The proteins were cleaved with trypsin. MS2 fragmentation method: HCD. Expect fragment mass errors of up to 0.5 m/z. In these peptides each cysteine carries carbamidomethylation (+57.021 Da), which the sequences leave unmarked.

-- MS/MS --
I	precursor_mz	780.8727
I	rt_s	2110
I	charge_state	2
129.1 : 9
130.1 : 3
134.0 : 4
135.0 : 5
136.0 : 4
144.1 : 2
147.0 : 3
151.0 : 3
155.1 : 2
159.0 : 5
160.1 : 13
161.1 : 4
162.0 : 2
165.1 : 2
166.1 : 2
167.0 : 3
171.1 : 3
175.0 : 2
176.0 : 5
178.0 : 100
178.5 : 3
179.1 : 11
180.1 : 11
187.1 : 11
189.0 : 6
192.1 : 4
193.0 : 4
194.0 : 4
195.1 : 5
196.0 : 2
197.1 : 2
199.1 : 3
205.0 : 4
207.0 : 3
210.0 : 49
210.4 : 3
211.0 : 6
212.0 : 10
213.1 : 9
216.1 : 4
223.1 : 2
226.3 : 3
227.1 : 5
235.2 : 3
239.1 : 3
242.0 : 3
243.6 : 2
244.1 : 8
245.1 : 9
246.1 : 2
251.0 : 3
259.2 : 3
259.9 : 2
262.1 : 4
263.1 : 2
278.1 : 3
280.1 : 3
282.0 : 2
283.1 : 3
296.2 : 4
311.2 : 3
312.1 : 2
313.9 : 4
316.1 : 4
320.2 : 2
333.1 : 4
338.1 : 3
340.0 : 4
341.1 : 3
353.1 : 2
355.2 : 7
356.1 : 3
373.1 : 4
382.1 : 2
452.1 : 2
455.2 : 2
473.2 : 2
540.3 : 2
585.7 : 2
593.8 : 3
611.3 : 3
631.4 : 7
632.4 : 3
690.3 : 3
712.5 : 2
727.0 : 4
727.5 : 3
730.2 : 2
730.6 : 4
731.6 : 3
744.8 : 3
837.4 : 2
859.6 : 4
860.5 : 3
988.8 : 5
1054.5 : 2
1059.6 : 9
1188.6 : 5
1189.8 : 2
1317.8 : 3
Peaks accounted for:
| m/z | ion |
|---|---|
| 333.1 | y3 |
| 631.4 | y6 |
| 859.6 | y8 |
| 1059.6 | y10 |
| 1188.6 | y11 |
| 187.1 | b2 |
| 244.1 | b3 |
| 373.1 | b4 |
| 129.1 | y1-H2O |
| 712.5 | y7-H2O |
| 355.2 | b4-H2O |
| 159.0 | a2 |
| 216.1 | a3 |
| 632.4 | y6 iso1 |
| 1189.8 | y11 iso1 |
Best match: DAGEEAEEVGLKGEK
How sure: strong, 90%
Monoisotopic mass: 1559.7315 Da
Bond coverage: 7 of 14
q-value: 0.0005
Neutral mass: 1559.731 Da